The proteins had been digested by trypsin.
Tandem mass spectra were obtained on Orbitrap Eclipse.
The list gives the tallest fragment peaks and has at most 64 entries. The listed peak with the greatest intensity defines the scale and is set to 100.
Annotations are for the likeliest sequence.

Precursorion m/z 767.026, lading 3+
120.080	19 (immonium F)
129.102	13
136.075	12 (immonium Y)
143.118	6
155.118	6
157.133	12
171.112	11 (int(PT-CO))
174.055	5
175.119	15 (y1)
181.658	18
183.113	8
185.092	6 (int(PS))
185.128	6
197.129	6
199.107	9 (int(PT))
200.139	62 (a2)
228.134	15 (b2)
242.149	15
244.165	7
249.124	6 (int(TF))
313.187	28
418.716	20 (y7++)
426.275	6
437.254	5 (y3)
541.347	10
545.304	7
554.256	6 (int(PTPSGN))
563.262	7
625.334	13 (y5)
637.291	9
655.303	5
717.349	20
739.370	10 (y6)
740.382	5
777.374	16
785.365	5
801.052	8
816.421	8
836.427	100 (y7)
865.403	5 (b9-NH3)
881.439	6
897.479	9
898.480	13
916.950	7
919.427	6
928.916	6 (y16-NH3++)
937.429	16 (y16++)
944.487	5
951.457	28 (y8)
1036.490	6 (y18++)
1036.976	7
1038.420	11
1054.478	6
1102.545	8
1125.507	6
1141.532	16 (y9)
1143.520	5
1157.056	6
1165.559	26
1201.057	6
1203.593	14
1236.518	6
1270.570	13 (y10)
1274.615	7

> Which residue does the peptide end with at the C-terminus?
R, arginine.

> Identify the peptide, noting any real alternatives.
NLPTPSGNTFEW(+3.99)DPNSTYVR
Conf.: 90%

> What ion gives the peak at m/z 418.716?
m/z 418.716 represents y7++, namely the last 7 residues (PNSTYVR), charge 2+.